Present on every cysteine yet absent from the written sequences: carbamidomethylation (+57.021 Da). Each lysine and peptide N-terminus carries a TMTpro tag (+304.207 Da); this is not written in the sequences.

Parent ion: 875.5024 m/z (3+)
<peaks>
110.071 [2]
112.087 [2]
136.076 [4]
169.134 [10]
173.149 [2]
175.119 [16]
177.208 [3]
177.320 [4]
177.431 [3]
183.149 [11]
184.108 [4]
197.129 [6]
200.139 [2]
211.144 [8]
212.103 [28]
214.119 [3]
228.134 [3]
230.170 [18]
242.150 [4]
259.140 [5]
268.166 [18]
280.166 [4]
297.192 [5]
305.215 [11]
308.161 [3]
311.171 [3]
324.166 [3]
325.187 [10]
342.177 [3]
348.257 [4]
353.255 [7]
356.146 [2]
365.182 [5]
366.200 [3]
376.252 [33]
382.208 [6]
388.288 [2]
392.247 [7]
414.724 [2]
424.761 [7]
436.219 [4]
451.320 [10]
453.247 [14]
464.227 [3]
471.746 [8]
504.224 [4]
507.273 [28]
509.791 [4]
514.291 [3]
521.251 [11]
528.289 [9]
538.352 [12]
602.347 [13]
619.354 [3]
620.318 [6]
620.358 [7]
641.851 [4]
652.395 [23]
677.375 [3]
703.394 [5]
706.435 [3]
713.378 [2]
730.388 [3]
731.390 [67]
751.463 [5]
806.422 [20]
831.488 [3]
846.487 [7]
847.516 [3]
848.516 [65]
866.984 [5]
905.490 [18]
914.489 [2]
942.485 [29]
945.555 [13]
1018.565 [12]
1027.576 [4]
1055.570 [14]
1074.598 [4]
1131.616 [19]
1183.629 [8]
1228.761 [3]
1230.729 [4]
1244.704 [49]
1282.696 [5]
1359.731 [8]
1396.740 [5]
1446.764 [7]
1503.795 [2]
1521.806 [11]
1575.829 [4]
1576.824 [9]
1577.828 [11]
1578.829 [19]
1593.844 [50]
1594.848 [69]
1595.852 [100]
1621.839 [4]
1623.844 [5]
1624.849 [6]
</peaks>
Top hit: APEEPNIQVNPLGIPVNSK
Reliability: 0.99
Elemental formula: C105[13C]14H196N26[15N]4O35 | Theoretical neutral mass: 2623.4830 Da | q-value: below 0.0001 | Source protein: Cell surface glycoprotein MUC18 (MCAM, P43121) | Protein positions: 135-153 | Taxon: Homo sapiens | Stretches of unproven order: P2-E3, P5-N6, P11-I14
Interpreted peaks:
268.166 internal PLG
305.215 tag ion
311.171 internal VNP
325.187 internal PNI
342.177 internal QVN
348.257 a1
356.146 internal PEE
376.252 b1
382.208 internal NPLG
424.761 y5^2
451.320 y1
453.247 internal PNIQ
538.352 y2
602.347 b3
652.395 y3
703.394 a4
713.378 b4-H2O
731.390 b4
751.463 y4
831.488 y5-NH3
848.516 y5
914.489 a6
942.485 b6
1027.576 a7
1055.570 b7
1183.629 b8
1228.761 y9
1282.696 b9
1396.740 b10
Likely also present: SDIGEVILVGGMTR/2 at m/z 875.99, with y1 175.119, y4 464.227, b2 507.273, y5 521.251, y6 620.318, b3 620.358, b4 677.375, b5 806.422, y8 846.487, b6 905.490, y9 945.555, y10 1074.598, y11 1131.616, b9 1230.729, y12 1244.704, y13 1359.731

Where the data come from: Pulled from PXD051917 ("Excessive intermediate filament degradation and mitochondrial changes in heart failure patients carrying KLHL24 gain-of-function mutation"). organism=Homo sapiens. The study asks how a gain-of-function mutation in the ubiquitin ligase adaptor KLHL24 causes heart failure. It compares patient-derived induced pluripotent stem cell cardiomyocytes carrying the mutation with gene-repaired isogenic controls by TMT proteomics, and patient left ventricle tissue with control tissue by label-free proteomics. The digest was prepared with trypsin. Instrument used: Orbitrap Exploris 480. Fragmentation used: HCD.